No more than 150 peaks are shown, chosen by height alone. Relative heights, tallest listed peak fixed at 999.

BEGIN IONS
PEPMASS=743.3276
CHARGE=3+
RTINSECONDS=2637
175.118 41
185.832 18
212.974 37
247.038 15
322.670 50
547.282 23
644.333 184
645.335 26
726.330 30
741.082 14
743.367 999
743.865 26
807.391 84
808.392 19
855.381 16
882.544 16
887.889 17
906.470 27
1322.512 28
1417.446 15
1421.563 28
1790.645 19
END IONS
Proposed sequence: EEEC[+71.0371]HFYAGGQVYPGEVSR
Probability correct: 90%
Formula: C97H138N26O33S; Bonds covered: 5 of 18; Protein match: Peroxiredoxin-4 (PRDX4, Q9BGI2); Location: 51-69; Taxon: Bos taurus; Precursor neutral mass: 2226.961 Da; Residues the ladder does not order: E1-Q11, G15-S18
Identified fragments:
- y1, 175.12
- y6^2, 322.67
- y5, 547.28
- y6, 644.33
- y6+i, 645.34
- y7, 807.39
- y7+i, 808.39
- y8, 906.47
- b11, 1322.51
- b12, 1421.56

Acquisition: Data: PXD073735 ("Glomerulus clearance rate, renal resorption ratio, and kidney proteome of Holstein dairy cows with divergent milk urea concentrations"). Species of origin: Bos taurus. Experimental condition: strain: German Holstein; material: kidney cortex and medulla; medium: total mixed ration, 15% crude protein. The protease here was trypsin. Run on Q Exactive HF.